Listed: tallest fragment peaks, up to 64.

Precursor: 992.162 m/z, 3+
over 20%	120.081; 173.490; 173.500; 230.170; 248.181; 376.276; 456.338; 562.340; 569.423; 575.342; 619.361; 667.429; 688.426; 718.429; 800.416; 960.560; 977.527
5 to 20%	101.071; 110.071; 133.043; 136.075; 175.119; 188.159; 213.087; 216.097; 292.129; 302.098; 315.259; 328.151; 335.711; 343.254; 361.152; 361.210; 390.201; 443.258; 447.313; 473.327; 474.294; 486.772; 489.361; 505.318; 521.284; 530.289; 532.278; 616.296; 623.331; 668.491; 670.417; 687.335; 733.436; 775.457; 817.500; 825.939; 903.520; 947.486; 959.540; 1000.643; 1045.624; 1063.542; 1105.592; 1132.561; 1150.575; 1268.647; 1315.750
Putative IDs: {"[TMT6plex]-MLTISQC[Carbamidomethyl]SLADDAAYQC[Carbamidomethyl]VVGGEK[TMT6plex]": "99%"}
Mods: a TMT 6/10/11-plex tag on the N-terminus, carbamidomethylation on C7, carbamidomethylation on C17 and a TMT 6/10/11-plex tag on K23
Elemental formula: C120[13C]8H210N30[15N]2O42S3
Backbone bonds with an ion: 17 of 22
Observed mass: 2973.464 Da
Fragment ions:
376.276 → y1 +K[TMT6plex]
505.318 → y2 +E
562.340 → y3 +G
619.361 → y4 +G
718.429 → y5 +V
817.500 → y6 +V
977.527 → y7 +C[Carbamidomethyl]
1105.592 → y8 +Q
1268.647 → y9 +Y
361.210 → b1 +[TMT6plex]-M
474.294 → b2 +L
575.342 → b3 +T
688.426 → b4 +I
775.457 → b5 +S
903.520 → b6 +Q
1063.542 → b7 +C[Carbamidomethyl]
1150.575 → b8 +S
670.417 → b4-H2O
1132.561 → b8-H2O
302.098 → ADD internal
361.152 → C[Carbamidomethyl]SL internal
101.071 → Imm-Q
133.043 → Imm-C(cam)
136.075 → Imm-Y
230.170 → tag ion

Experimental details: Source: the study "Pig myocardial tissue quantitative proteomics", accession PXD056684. The sample originates from Sus scrofa domesticus. Recorded for this sample: strain: Large White; material: myocardial tissue. Protein digestion was performed with trypsin. Acquired on Orbitrap Fusion with HCD.